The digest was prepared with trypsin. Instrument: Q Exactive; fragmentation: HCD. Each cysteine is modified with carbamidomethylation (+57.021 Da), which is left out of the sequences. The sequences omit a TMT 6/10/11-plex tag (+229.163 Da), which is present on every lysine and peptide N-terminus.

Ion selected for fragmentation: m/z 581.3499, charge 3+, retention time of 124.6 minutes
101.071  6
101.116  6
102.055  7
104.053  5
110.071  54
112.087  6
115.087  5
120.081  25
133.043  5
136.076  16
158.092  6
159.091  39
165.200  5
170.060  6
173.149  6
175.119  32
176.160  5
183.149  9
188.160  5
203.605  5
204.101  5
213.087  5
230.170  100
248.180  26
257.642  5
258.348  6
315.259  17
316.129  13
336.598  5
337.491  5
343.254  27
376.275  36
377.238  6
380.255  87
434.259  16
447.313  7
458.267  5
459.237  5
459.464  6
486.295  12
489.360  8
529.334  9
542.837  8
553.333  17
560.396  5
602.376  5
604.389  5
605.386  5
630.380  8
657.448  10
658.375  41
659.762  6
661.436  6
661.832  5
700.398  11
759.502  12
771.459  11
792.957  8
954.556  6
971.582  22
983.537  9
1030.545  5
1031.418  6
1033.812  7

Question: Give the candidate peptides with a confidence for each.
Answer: IWEIPDGGLKR
Confidence: near certain, 99%

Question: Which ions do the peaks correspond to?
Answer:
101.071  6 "?"
101.116  6 "?"
102.055  7 "immonium E"
104.053  5 "?"
110.071  54 "?"
112.087  6 "immonium R-NH3"
115.087  5 "?"
120.081  25 "?"
133.043  5 "?"
136.076  16 "?"
158.092  6 "y1-NH3"
159.091  39 "immonium W"
165.200  5 "?"
170.060  6 "?"
173.149  6 "?"
175.119  32 "y1"
176.160  5 "?"
183.149  9 "?"
188.160  5 "?"
203.605  5 "?"
204.101  5 "?"
213.087  5 "PD internal"
230.170  100 "whole tag"
248.180  26 "?"
257.642  5 "?"
258.348  6 "?"
315.259  17 "a1"
316.129  13 "WE internal"
336.598  5 "?"
337.491  5 "?"
343.254  27 "b1"
376.275  36 "?"
377.238  6 "?"
380.255  87 "y5²⁺"
434.259  16 "?"
447.313  7 "?"
458.267  5 "?"
459.237  5 "?"
459.464  6 "?"
486.295  12 "y7²⁺"
489.360  8 "?"
529.334  9 "b2"
542.837  8 "y8²⁺"
553.333  17 "?"
560.396  5 "?"
602.376  5 "?"
604.389  5 "?"
605.386  5 "?"
630.380  8 "a3"
657.448  10 "?"
658.375  41 "b3"
659.762  6 "?"
661.436  6 "?"
661.832  5 "?"
700.398  11 "y10²⁺"
759.502  12 "y5"
771.459  11 "b4"
792.957  8 "?"
954.556  6 "y7-NH3"
971.582  22 "y7"
983.537  9 "b6"
1030.545  5 "?"
1031.418  6 "?"
1033.812  7 "?"

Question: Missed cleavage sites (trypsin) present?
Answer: Cleavage did not occur after K10; the total is 1.

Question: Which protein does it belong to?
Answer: Coronin-2B (Coro2b, Q8BH44), residues 114 to 124.